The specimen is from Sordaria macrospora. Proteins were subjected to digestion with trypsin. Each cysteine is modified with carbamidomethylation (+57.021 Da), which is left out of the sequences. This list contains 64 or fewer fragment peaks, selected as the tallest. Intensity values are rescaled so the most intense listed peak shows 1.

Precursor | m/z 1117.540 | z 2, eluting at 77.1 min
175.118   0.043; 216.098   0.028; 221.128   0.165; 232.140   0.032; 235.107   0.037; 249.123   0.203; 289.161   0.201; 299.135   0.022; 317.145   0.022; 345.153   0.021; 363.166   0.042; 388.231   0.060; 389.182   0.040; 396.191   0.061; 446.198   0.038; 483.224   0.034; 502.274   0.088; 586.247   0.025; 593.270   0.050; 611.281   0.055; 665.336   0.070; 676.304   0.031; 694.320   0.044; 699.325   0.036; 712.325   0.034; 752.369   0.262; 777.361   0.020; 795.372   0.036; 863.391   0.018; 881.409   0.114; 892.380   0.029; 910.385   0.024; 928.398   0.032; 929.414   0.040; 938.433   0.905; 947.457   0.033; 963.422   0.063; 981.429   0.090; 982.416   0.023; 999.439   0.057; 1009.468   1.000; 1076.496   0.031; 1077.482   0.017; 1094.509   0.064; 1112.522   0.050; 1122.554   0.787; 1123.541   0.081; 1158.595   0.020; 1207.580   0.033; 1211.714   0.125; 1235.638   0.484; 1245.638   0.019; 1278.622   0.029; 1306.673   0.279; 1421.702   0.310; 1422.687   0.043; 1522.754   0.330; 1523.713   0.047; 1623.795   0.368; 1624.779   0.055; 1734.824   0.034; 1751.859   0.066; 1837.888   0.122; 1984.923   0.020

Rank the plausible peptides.
TFFSQTTDALLAGESYNVGGR
Probability: 0.99

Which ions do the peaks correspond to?
175.118 -> y_1, 216.098 -> int. SQ, 221.128 -> a_2, 232.140 -> y_2, 235.107 -> int. FS, 249.123 -> b_2, 289.161 -> y_3, 299.135 -> int. SQT-H2O, 317.145 -> int. SQT, 345.153 -> int. FSQ-H2O, 363.166 -> int. FSQ, 388.231 -> y_4, 396.191 -> b_3, 483.224 -> b_4, 502.274 -> y_5, 593.270 -> b_5-H2O, 611.281 -> b_5, 665.336 -> y_6, 694.320 -> b_6-H2O, 712.325 -> b_6, 752.369 -> y_7, 795.372 -> b_7-H2O, 863.391 -> y_8-H2O, 881.409 -> y_8, 910.385 -> b_8-H2O, 928.398 -> b_8, 938.433 -> y_9, 981.429 -> b_9-H2O, 982.416 -> b_9-NH3, 999.439 -> b_9, 1009.468 -> y_10, 1094.509 -> b_10-H2O, 1112.522 -> b_10, 1122.554 -> y_11, 1235.638 -> y_12, 1306.673 -> y_13, 1421.702 -> y_14, 1522.754 -> y_15, 1623.795 -> y_16, 1734.824 -> y_17-NH3, 1751.859 -> y_17, 1984.923 -> b_19-H2O

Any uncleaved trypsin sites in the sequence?
No site was missed.